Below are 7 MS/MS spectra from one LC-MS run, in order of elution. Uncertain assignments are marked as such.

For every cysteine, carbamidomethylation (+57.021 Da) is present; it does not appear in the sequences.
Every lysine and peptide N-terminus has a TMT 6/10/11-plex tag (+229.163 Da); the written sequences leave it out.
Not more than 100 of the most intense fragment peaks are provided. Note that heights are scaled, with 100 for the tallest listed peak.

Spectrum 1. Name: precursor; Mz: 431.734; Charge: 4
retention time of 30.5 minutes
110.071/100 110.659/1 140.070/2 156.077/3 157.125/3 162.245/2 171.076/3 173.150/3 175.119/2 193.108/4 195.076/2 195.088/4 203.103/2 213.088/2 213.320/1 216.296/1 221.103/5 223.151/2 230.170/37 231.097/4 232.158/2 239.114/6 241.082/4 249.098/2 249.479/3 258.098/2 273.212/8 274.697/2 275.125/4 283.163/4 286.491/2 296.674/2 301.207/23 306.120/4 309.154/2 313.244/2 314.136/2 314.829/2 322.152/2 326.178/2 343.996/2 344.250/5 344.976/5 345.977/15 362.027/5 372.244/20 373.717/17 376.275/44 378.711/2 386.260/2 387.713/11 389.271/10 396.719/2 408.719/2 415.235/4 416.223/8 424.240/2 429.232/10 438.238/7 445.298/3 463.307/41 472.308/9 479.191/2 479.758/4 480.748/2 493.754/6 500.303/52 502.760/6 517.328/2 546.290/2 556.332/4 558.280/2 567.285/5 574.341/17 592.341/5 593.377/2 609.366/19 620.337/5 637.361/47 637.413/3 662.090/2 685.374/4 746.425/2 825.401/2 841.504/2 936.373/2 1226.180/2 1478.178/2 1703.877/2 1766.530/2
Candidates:
1) AAQHHTEEQSK [0.99]
Monoisotopic mass: 1722.9055 Da
Peak assignments: 110.071 immonium H; 203.103 TE-CO internal; 213.088 TE-H2O internal; 221.103 HT-H2O internal; 223.151 y2-H2O++; 230.170 cleaved tag; 231.097 TE internal; 232.158 y2++; 239.114 HT internal; 273.212 a1; 275.125 HH internal; 301.207 b1; 344.250 a2; 372.244 b2; 376.275 y1; 378.711 b5-H2O++; 387.713 b5++; 416.223 y5-H2O++; 429.232 b6-H2O++; 438.238 b6++; 445.298 y2-H2O; 463.307 y2; 472.308 a3; 493.754 b7-H2O++; 500.303 b3; 502.760 b7++; 558.280 b8-H2O++; 567.285 b8++; 574.341 y3-NH3; 609.366 a4; 620.337 b4-NH3; 637.361 b4

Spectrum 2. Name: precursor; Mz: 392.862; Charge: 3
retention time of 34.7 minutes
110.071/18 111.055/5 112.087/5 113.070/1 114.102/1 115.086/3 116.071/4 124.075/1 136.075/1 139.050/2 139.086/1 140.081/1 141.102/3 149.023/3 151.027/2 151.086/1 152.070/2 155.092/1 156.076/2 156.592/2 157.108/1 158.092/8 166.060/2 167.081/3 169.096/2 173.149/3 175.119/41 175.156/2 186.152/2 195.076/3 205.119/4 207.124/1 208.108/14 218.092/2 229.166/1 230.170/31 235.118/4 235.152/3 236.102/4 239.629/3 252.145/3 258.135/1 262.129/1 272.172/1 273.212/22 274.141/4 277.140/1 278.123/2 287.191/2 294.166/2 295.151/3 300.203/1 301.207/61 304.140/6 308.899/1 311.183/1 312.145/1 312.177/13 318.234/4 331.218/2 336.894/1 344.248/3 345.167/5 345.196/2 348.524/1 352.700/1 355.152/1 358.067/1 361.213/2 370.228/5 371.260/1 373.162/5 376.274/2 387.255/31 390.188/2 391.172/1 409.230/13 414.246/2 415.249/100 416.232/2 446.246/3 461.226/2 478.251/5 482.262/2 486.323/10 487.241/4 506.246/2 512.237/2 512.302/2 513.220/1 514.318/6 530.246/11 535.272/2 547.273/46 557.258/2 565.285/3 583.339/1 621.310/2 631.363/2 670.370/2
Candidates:
1) ANVSS(ph)PHR [0.95]
Monoisotopic mass: 1175.5651 Da
Peak assignments: 110.071 immonium H; 112.087 immonium R-NH3; 156.592 y2++; 157.108 y1-H2O; 158.092 y1-NH3; 175.119 y1; 205.119 y3++; 207.124 PH-CO internal; 230.170 cleaved tag; 235.118 PH internal; 239.629 y4-H3PO4++; 273.212 a1; 294.166 y2-H2O; 295.151 y2-NH3; 301.207 b1; 312.177 y2; 387.255 a2; 409.230 y3; 415.249 b2; 478.251 y4-H3PO4; 486.323 a3; 514.318 b3; 565.285 y5-H3PO4; 583.339 b4-H2O; 670.370 b5-H3PO4

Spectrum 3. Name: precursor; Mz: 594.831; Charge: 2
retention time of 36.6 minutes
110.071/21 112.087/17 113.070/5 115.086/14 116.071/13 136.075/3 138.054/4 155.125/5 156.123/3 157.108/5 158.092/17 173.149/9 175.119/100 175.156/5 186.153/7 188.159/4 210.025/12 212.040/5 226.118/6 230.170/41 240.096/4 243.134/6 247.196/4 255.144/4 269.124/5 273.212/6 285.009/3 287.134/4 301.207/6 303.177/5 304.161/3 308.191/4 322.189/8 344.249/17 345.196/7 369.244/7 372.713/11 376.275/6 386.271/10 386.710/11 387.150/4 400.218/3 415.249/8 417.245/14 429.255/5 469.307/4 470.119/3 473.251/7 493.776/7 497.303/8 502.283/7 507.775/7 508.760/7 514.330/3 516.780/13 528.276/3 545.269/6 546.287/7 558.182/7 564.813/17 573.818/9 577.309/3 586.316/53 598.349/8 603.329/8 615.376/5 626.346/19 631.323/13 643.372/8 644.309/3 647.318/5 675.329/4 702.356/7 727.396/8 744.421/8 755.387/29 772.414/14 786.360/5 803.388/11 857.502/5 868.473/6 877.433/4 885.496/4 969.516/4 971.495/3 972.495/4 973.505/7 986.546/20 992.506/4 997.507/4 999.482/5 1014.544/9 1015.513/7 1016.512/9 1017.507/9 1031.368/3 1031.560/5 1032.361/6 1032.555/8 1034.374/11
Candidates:
1) RQEEIER [0.65]
2) RQEELER [0.35]
The I/L forms fit the peaks equally well.
Peak assignments, taking the likeliest candidate: 112.087 immonium R-NH3; 157.108 y1-H2O; 158.092 y1-NH3; 175.119 y1; 230.170 cleaved tag; 287.134 y2-NH3; 304.161 y2; 386.271 b1; 386.710 b4++; 387.150 QEE internal; 400.218 y3-NH3; 417.245 y3; 497.303 b2-NH3; 507.775 b6++; 514.330 b2; 528.276 y4-H2O; 546.287 y4; 586.316 parent-NH3++; 615.376 a3; 626.346 b3-NH3; 643.372 b3; 675.329 y5; 744.421 a4; 755.387 b4-NH3; 772.414 b4; 786.360 y6-NH3; 803.388 y6; 857.502 a5; 868.473 b5-NH3; 885.496 b5; 986.546 a6; 997.507 b6-NH3; 1014.544 b6

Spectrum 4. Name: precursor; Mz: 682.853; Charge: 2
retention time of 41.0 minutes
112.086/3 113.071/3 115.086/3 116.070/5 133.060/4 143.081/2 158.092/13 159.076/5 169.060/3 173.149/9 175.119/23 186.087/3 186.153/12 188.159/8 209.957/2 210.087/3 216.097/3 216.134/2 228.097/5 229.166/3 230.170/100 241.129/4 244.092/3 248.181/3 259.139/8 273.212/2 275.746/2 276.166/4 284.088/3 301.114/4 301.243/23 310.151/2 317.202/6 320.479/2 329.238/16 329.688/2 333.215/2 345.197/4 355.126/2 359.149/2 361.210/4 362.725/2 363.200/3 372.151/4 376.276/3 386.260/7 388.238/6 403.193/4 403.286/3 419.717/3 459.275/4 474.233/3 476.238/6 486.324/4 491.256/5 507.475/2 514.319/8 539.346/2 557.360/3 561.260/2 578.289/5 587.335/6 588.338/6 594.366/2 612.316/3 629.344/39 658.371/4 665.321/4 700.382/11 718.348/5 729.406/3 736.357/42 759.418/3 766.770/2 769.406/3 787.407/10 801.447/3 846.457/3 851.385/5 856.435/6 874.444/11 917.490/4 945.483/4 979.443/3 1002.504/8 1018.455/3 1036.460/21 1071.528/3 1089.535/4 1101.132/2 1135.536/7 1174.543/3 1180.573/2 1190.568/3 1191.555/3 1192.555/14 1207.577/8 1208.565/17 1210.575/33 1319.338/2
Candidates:
1) VGQDASSAGSTR [0.99]
Monoisotopic mass: 1363.6895 Da
Peak assignments: 112.086 immonium R-NH3; 158.092 y1-NH3; 159.076 AS internal; 175.119 y1; 186.087 GQ internal; 216.097 SAG internal; 230.170 cleaved tag; 244.092 QD internal; 259.139 y2-NH3; 276.166 y2; 301.114 GQD internal; 301.243 a1; 329.238 b1; 363.200 y3; 372.151 GQDA internal; 386.260 b2; 403.193 y4-NH3; 474.233 y5-NH3; 486.324 a3; 491.256 y5; 514.319 b3; 561.260 y6-NH3; 578.289 y6; 612.316 b4-NH3; 629.344 b4; 665.321 y7; 700.382 b5; 718.348 y8-H2O; 736.357 y8; 759.418 a6; 769.406 b6-H2O; 787.407 b6; 851.385 y9; 856.435 b7-H2O; 874.444 b7; 917.490 a8; 945.483 b8; 979.443 y10; 1002.504 b9; 1018.455 y11-H2O; 1036.460 y11; 1071.528 b10-H2O; 1089.535 b10

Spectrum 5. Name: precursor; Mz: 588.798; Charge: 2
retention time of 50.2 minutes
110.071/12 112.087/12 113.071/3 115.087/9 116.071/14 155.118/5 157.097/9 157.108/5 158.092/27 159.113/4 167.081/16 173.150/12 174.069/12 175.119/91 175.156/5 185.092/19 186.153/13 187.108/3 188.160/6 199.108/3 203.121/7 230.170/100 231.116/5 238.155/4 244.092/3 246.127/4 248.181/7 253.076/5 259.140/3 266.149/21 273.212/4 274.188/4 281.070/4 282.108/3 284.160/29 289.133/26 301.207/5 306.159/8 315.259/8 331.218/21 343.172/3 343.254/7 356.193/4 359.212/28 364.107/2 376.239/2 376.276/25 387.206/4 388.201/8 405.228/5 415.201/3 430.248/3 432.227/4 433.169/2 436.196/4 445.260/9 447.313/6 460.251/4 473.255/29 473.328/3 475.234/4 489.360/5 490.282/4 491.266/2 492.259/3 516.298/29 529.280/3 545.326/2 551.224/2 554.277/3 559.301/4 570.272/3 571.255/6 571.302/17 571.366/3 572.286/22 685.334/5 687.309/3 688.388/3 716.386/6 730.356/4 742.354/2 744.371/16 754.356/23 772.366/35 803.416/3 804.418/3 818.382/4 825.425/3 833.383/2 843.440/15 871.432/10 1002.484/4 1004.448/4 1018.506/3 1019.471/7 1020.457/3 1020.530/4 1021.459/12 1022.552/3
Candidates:
1) ENDPSVMR [0.99]
Monoisotopic mass: 1175.5808 Da
Peak assignments: 112.087 immonium R-NH3; 157.108 y1-H2O; 158.092 y1-NH3; 175.119 y1; 230.170 cleaved tag; 266.149 PSV-H2O internal; 284.160 PSV internal; 289.133 y2-NH3; 306.159 y2; 331.218 a1; 359.212 b1; 388.201 y3-NH3; 405.228 y3; 415.201 PSVM internal; 445.260 a2; 473.255 b2; 475.234 y4-NH3; 492.259 y4; 570.272 b3-H2O; 571.255 b3-NH3; 571.302 y5-H2O; 572.286 y5-NH3; 685.334 b4; 687.309 y6-NH3; 744.371 a5; 754.356 b5-H2O; 772.366 b5; 818.382 y7; 843.440 a6; 871.432 b6; 1002.484 b7

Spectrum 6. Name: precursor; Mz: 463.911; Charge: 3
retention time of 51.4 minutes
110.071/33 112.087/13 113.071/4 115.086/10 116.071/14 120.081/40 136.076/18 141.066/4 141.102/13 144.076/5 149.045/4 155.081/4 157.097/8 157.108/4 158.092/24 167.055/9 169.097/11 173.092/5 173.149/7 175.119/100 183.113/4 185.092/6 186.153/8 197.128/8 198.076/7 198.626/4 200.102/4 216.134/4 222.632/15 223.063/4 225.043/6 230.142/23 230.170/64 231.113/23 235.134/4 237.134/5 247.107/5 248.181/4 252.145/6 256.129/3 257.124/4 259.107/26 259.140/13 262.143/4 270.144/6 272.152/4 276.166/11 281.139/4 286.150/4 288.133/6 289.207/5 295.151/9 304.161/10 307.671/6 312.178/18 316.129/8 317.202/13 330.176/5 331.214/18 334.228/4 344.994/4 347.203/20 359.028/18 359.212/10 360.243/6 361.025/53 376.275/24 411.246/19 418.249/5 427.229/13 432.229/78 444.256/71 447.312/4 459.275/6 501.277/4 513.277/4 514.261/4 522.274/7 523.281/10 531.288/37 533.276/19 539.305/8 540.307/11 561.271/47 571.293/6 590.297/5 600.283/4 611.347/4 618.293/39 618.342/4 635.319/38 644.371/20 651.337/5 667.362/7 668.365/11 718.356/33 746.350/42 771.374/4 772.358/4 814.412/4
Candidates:
1) SDEGQLSPATR [0.99]
Monoisotopic mass: 1388.7099 Da
Peak assignments: 112.087 immonium R-NH3; 141.102 PA-CO internal; 155.081 AT-H2O internal; 157.097 SP-CO internal; 157.108 y1-H2O; 158.092 y1-NH3; 169.097 PA internal; 173.092 AT internal; 175.119 y1; 185.092 SP internal; 222.632 y4++; 230.170 cleaved tag; 256.129 SPA internal; 259.140 y2-NH3; 270.144 PAT internal; 276.166 y2; 289.207 a1; 317.202 b1; 330.176 y3-NH3; 347.203 y3; 427.229 y4-NH3; 432.229 b2; 444.256 y4; 513.277 y5-H2O; 514.261 y5-NH3; 531.288 y5; 533.276 a3; 561.271 b3; 590.297 a4; 600.283 b4-H2O; 618.293 b4; 644.371 y6; 718.356 a5; 746.350 b5

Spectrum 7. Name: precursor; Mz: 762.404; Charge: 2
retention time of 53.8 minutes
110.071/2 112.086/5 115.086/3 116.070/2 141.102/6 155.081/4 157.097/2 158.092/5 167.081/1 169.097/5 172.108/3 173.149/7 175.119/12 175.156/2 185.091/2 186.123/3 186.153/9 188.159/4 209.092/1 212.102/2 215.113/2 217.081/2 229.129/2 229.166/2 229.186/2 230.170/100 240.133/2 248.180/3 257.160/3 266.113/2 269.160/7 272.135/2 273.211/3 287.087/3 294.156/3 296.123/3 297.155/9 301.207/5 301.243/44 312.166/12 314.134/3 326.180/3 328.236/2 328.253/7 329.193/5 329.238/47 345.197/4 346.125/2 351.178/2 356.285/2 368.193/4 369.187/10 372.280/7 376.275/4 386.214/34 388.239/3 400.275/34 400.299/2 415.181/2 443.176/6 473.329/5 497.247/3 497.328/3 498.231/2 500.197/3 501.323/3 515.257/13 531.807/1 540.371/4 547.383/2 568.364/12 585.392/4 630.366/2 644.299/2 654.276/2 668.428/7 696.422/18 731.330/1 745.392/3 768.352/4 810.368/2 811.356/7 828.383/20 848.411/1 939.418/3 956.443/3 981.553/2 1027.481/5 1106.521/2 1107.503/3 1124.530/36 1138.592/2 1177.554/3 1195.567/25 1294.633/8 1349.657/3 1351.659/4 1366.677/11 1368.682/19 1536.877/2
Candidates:
1) VAPAQPSEEGPGR [0.99]
Monoisotopic mass: 1522.7943 Da
Peak assignments: 112.086 immonium R-NH3; 141.102 AP-CO internal; 155.081 GP internal; 157.097 PS-CO internal; 158.092 y1-NH3; 167.081 PS-H2O internal; 169.097 AP internal; 175.119 y1; 185.091 PS internal; 212.102 GPG internal; 215.113 y2-NH3; 217.081 SE internal; 230.170 cleaved tag; 240.133 APA internal; 296.123 PSE-H2O internal; 297.155 PAQ internal; 301.243 a1; 312.166 y3-NH3; 314.134 PSE internal; 329.193 y3; 329.238 b1; 346.125 SEE internal; 368.193 APAQ internal; 369.187 y4-NH3; 372.280 a2; 386.214 y4; 400.275 b2; 443.176 PSEE internal; 497.247 y5-H2O; 497.328 b3; 498.231 y5-NH3; 500.197 PSEEG internal; 515.257 y5; 540.371 a4; 568.364 b4; 644.299 y6; 668.428 a5; 696.422 b5; 731.330 y7; 810.368 y8-H2O; 811.356 y8-NH3; 828.383 y8; 939.418 y9-NH3; 956.443 y9; 1027.481 y10; 1106.521 y11-H2O; 1107.503 y11-NH3; 1124.530 y11; 1138.592 b9; 1177.554 y12-H2O; 1195.567 y12

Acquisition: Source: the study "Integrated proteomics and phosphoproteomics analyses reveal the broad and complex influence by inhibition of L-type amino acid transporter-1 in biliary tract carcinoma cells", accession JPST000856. This sample is of Homo sapiens origin. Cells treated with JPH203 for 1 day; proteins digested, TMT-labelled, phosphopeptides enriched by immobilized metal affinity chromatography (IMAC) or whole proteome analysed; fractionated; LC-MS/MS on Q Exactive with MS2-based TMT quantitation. The sample: strain: HuCCT1; material: biliary tract cancer cells; extract: whole proteome. Proteolytic enzyme: trypsin. Instrument | Q Exactive.